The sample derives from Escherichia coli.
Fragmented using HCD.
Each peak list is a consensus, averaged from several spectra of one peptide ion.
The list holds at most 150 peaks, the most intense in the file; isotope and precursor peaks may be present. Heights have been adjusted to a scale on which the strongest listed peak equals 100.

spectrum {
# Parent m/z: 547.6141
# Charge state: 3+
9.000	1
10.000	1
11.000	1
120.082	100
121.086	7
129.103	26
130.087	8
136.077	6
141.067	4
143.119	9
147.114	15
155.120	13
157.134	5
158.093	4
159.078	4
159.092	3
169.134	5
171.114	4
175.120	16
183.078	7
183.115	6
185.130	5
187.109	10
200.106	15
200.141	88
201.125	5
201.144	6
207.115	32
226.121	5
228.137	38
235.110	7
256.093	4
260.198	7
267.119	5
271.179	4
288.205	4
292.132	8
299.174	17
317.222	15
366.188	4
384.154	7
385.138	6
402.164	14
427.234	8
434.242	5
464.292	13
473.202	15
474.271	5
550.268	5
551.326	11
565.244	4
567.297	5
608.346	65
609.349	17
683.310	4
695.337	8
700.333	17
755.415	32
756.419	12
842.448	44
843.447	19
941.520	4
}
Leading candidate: (cam)-GLAQGTDVSFGSFGLK
Confidence: very high
Alternatives: none
Modified residues: carbamidomethylation on the N-terminus | Elemental formula: C73H113N19O24 | Calculated monoisotopic mass: 1639.8206 Da | Share of listed intensity explained: 83% | Bonds covered: 12 of 15 | Source protein: Large ribosomal subunit protein uL16 (rplP, P0ADY7) | Species: Escherichia coli | Residues whose order the peaks leave open: G1-L2, G5-D7
What each peak is:
y1 147.114
y2 260.198
y3 317.222
y4 464.292
y5 551.326
y6 608.346
y7 755.415
y8 842.448
y9 941.520
b2 228.137
b3 299.174
b4 427.234
b7 700.333
y1-H2O 129.103
y1-NH3 130.087
b6-H2O 567.297
b7-NH3 683.310
a2 200.141
a3 271.179
internal GT-H2O 141.067
internal GL-CO 143.119
internal LA-CO 157.134
internal GT 159.078
internal GL 171.114
internal LA 185.130
internal VS 187.109
internal AQ 200.106
internal SF-CO 207.115
internal SF 235.110
internal SFG 292.132
internal QGTD 402.164
imm F 120.082
imm F isotope 121.086
a2 isotope 201.144
y6 isotope 609.349
y7 isotope 756.419
y8 isotope 843.447